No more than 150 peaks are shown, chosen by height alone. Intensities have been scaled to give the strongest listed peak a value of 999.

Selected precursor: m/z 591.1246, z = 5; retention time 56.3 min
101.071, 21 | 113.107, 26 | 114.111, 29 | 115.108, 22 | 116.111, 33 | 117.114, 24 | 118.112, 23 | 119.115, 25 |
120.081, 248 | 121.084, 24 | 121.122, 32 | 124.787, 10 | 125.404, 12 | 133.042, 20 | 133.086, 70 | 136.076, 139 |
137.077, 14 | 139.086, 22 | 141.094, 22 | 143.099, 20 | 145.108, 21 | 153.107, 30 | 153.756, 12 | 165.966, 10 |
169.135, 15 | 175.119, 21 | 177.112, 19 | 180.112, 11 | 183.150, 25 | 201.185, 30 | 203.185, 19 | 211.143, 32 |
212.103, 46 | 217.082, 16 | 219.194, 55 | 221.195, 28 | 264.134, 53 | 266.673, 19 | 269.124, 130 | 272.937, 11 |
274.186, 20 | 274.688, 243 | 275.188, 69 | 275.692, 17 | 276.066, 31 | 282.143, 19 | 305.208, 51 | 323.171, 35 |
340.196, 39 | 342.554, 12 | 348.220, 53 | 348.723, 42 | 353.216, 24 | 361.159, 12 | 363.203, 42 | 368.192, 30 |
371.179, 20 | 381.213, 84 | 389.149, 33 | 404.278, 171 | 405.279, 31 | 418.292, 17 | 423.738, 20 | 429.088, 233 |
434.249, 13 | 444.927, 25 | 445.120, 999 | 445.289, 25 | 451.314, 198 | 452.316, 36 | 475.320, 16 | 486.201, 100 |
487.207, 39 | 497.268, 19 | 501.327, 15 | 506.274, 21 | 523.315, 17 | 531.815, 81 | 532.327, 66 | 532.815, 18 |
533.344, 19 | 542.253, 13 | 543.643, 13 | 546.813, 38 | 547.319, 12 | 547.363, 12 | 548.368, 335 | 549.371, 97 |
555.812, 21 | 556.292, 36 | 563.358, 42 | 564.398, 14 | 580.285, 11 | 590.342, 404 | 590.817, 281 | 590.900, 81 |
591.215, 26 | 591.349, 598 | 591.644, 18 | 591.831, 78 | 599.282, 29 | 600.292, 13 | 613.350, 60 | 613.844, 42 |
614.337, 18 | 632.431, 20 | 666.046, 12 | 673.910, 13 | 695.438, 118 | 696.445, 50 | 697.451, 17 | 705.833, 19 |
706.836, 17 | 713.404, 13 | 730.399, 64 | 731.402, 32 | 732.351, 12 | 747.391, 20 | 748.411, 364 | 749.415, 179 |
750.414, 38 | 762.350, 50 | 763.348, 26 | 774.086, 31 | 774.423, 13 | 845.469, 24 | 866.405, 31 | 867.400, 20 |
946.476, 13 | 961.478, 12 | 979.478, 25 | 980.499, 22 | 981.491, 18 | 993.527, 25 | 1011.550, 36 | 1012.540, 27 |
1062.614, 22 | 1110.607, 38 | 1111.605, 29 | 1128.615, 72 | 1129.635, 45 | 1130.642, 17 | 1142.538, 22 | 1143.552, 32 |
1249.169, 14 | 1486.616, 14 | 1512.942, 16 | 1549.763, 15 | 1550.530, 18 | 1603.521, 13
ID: (itraq8)-VQTDPPSVPIC(cam)DLYPNGVFPK(itraq8) - fairly high
Monoisotopic mass: 2950.5724 Da
Precursor error: +4.8 ppm
Backbone bonds with an ion: 10 of 20
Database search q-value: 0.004
Measured neutral mass: 2950.587 Da
Peak labels:
591.349  int. PPSVPI
748.411  b4
548.368  y2
274.688  y2++
451.314  y1
749.415  b4 isotope
404.278  b1
136.076  immonium Y
269.124  int. PNG
695.438  y3
486.201  int. PIC(cam)D
549.371  y2 isotope
381.213  int. PPSV
531.815  y7++
1128.615  b8
275.188  y2++ isotope
532.327  b2
730.399  b4-H2O
613.350  y8++
264.134  int. PPS-H2O
348.220  y3++
305.208  tag ion
696.445  y3 isotope
762.350  int. PIC(cam)DLY
1129.635  b8 isotope
613.844  y8++ isotope
348.723  y3++ isotope
487.207  int. PIC(cam)D isotope
750.414  b4 2nd isotope
1110.607  b8-H2O
452.316  y1 isotope
1011.550  b7-H2O
116.111  tag reporter
389.149  int. IC(cam)D
121.122  tag reporter
731.402  b4-H2O isotope
405.279  b1 isotope
368.192  int. PNGV
599.282  int. PIC(cam)DL
1111.605  b8-H2O isotope
114.111  tag reporter
1012.540  b7-NH3
763.348  int. PIC(cam)DLY isotope
113.107  tag reporter
119.115  tag reporter
845.469  b5
117.114  tag reporter
118.112  tag reporter
115.108  tag reporter
1062.614  y7
101.071  immonium Q
133.042  immonium C(cam)
371.179  int. PIC(cam)
282.143  int. PPS
614.337  y8++ 2nd isotope
1130.642  b8 2nd isotope
275.692  y2++ 2nd isotope
697.451  y3 2nd isotope
137.077  immonium Y isotope
600.292  int. PIC(cam)DL isotope

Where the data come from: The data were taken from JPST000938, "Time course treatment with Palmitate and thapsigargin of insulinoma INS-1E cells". Taxonomy: Rattus rattus. The enzyme used for digestion was trypsin. For these measurements the instrument was LTQ Orbitrap Velos and fragmentation was done by HCD.